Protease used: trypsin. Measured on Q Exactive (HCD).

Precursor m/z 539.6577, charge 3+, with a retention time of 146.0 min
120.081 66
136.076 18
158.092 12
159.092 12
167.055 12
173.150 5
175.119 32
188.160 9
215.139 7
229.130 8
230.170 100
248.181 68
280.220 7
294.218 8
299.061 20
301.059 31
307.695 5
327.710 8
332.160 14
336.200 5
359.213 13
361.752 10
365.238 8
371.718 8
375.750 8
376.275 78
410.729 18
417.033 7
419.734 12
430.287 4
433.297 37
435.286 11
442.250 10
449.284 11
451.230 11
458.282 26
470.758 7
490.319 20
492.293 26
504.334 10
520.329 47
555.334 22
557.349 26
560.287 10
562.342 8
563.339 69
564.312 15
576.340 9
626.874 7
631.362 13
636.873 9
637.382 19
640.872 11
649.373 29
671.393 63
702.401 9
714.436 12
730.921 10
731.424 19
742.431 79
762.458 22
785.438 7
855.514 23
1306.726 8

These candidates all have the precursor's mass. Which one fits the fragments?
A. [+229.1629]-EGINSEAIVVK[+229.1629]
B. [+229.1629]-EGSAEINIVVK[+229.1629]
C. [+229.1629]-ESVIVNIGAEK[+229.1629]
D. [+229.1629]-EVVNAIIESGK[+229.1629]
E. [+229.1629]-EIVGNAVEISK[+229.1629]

The answer is [+229.1629]-EVVNAIIESGK[+229.1629], option D. Matched b and y ions per candidate: 2 for A, 2 for B, 2 for C, 11 for D and 3 for E.

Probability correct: 99%
Peak annotations: 230.17 (intact tag), 742.43 (b5), 376.28 (y1), 671.39 (b4), 520.33 (y3), 433.30 (y2), 649.37 (y4), 458.28 (b2), 557.35 (b3), 855.51 (b6), 762.46 (y5), 631.36 (y4-H2O), 359.21 (b1), 714.44 (a5), 430.29 (a2)